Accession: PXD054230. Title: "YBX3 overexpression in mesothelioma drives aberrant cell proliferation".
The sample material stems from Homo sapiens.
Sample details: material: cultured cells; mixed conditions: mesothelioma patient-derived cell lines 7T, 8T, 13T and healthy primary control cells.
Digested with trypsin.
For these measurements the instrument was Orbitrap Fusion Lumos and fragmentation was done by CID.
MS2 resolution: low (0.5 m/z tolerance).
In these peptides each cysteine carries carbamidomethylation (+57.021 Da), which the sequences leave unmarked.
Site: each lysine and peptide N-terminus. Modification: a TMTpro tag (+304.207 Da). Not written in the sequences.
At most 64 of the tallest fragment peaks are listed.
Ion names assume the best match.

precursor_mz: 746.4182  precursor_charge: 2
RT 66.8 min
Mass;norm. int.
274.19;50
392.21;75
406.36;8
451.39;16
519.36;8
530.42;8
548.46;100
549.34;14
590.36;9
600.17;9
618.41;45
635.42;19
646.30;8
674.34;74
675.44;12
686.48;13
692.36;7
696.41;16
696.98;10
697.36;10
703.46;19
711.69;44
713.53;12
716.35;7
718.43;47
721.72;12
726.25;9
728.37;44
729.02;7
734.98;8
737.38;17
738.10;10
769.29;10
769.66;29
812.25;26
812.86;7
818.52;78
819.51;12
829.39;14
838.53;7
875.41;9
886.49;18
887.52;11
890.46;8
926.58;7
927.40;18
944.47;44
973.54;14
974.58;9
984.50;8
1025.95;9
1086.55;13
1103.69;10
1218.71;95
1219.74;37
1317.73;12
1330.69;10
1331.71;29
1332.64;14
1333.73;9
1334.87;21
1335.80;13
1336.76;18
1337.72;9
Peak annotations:
274.19,y2
406.36,b1
519.36,b2
590.36,b3
674.34,y6
703.46,b4
737.38,precursor-H2O^2
818.52,b5
819.51,b5+i
875.41,b6
973.54,y9
1086.55,y10
1103.69,b8
1218.71,b9
1219.74,b9+i
1317.73,b10
Best hit: TIALN(+0.98)GVEDVR
P(correct): 0.99
PTMs: deamidation on N5
Formula: C58[13C]7H111N15[15N]2O22
Intensity explained: 34%
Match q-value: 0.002
From protein: Mitochondrial import inner membrane translocase subunit TIM50 (TIMM50, Q3ZCQ8)
Position in protein: 285-295
Protein's organism: Homo sapiens
Stretches of unproven order: V7-E8